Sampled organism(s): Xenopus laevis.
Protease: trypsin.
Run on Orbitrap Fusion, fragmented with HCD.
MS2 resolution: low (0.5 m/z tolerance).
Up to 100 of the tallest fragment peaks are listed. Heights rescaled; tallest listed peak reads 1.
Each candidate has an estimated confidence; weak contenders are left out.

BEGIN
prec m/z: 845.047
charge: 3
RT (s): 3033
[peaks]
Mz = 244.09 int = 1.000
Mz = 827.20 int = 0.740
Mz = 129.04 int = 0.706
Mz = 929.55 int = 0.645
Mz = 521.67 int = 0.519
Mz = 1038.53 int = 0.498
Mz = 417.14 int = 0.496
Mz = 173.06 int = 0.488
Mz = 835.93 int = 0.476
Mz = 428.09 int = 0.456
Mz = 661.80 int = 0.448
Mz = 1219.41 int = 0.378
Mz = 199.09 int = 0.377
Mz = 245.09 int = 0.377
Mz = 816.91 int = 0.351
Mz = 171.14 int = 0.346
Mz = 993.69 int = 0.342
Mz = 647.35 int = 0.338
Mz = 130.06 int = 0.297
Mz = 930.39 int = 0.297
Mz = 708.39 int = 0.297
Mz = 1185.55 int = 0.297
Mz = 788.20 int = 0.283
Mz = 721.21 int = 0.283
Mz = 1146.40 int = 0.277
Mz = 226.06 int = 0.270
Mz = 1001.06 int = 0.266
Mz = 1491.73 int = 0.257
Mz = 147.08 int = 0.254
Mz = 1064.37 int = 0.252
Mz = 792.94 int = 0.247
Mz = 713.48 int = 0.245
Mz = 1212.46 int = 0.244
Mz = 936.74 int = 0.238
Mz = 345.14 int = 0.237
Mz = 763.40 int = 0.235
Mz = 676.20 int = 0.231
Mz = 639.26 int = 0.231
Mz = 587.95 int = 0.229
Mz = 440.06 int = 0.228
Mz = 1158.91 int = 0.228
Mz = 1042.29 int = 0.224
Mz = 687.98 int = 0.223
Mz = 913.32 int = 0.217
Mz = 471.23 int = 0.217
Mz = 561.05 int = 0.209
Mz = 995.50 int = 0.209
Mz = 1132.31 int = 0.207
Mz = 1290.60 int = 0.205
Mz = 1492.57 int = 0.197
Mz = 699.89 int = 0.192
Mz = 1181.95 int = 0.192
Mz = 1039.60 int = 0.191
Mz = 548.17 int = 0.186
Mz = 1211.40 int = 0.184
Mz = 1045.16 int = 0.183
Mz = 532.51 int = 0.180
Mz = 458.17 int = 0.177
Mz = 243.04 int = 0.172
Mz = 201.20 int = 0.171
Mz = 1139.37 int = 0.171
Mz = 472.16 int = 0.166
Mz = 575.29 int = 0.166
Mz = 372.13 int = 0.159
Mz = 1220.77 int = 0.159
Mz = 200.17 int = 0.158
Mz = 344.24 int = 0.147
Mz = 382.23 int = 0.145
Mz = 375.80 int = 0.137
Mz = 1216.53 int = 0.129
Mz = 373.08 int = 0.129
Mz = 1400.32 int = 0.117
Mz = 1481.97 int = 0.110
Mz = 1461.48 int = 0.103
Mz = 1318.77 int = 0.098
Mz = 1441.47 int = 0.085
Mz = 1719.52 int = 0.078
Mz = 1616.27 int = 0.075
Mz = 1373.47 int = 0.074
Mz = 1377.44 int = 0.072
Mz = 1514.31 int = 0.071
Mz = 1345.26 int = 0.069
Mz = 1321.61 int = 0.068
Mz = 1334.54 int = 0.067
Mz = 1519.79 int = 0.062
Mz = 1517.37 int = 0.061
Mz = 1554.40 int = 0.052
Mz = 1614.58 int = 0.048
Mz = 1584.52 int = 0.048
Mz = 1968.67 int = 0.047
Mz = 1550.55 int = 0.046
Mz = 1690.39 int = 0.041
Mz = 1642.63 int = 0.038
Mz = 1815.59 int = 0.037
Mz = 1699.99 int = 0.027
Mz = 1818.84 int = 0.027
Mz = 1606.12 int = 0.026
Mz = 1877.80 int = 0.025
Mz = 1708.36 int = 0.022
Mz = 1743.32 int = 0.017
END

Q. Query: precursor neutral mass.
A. The m/z less the proton mass (1.00728), all multiplied by 3, is 2532.119 Da.

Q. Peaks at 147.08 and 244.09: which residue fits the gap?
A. It works out to 97.01, which fits proline (P) (residue mass 97.05).

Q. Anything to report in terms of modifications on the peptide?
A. No.

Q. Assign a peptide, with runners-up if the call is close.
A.
#1 TADEMKPEGPEHFTMDGSDITPK (confidence 0.99)

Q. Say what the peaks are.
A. 129.04 is y1-H2O, 147.08 is y1, 173.06 is b2, 226.06 is y2-H2O, 244.09 is y2, 345.14 is y3, 417.14 is b4, 458.17 is y4, 548.17 is b5, 587.95 is y16^3, 661.80 is b12^2, 676.20 is b6, 929.55 is y17^2, 993.69 is y18^2, 1038.53 is b19^2, 1064.37 is y10, 1185.55 is b11, 1211.40 is y11, 1216.53 is y22^2, 1614.58 is y15-NH3

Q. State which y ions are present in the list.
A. y1, y2, y3, y4, y10, y11, y16, y17, y18 and y22.

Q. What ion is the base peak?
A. The ion y2 gives the peak at m/z 244.09; it corresponds to the last 2 residues (PK), charge 1+.

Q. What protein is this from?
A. peptidylprolyl isomerase (fkbp4.S, Q6NUB8), residues 2 to 24 (other genes whose proteins hold it: 1).

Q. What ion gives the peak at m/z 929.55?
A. Ion: y17^2. m/z: 929.55. Corresponds to the last 17 residues (PEGPEHFTMDGSDITPK), charge 2+.